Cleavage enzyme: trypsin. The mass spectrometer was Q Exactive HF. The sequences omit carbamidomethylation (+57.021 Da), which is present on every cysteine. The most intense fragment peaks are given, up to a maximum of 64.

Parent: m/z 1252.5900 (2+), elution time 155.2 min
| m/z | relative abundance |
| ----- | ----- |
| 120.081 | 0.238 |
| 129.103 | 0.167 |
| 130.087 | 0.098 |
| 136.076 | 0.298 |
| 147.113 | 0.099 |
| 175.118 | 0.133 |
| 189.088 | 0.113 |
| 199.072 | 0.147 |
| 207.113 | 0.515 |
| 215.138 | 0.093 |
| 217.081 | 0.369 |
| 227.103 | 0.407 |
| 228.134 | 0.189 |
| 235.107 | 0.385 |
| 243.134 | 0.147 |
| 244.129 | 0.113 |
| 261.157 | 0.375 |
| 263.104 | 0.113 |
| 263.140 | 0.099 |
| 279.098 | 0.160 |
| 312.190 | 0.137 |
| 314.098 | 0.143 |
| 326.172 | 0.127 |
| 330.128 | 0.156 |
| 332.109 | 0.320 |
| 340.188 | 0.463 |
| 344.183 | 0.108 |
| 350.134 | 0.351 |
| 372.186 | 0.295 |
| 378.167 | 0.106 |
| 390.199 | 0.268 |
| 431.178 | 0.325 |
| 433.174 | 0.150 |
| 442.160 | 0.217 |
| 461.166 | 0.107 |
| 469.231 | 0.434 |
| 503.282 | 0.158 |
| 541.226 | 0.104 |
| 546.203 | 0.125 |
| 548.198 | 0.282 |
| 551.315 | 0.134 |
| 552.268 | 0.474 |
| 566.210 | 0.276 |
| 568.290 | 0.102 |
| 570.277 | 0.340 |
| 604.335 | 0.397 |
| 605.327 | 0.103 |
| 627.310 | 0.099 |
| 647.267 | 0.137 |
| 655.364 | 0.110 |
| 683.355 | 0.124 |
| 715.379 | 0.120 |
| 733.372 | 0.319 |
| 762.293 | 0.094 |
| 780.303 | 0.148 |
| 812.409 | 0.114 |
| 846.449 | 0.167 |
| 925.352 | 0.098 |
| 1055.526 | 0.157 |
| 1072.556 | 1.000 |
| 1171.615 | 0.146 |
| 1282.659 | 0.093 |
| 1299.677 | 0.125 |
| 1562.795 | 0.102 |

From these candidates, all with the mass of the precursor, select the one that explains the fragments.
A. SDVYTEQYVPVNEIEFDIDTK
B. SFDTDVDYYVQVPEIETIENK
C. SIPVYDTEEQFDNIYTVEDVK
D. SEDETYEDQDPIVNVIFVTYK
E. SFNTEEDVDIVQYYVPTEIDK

Choose B, SFDTDVDYYVQVPEIETIENK.

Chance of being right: 99%
Labelled peaks: 147.113 -> y1 +K, 261.157 -> y2 +N, 390.199 -> y3 +E, 503.282 -> y4 +I, 604.335 -> y5 +T, 733.372 -> y6 +E, 846.449 -> y7 +I, 1072.556 -> y9 +PE, 1171.615 -> y10 +V, 1299.677 -> y11 +Q, 235.107 -> b2 +SF, 350.134 -> b3 +D, 566.210 -> b5 +TD, 780.303 -> b7 +VD, 129.103 -> y1-H2O, 130.087 -> y1-NH3, 244.129 -> y2-NH3, 372.186 -> y3-H2O, 1055.526 -> y9-NH3, 1282.659 -> y11-NH3, 433.174 -> b4-H2O, 548.198 -> b5-H2O, 647.267 -> b6-H2O, 762.293 -> b7-H2O, 925.352 -> b8-H2O, 207.113 -> a2, 189.088 -> DT-CO internal, 199.072 -> DT-H2O internal, 215.138 -> TI internal, 217.081 -> DT internal, 227.103 -> PE internal, 228.134 -> VQ internal, 243.134 -> EI internal, 263.104 -> FD internal, 263.140 -> YV internal, 279.098 -> DY internal, 314.098 -> DTD-H2O internal, 326.172 -> VPE internal, 330.128 -> DVD internal, 332.109 -> DTD internal, 340.188 -> PEI internal, 344.183 -> IET internal, 378.167 -> VDY internal, 431.178 -> DTDV internal, 442.160 -> DYY internal, 469.231 -> PEIE internal, 541.226 -> VDYY internal, 570.277 -> PEIET internal, 683.355 -> PEIETI internal, 120.081 -> imm F, 136.076 -> imm Y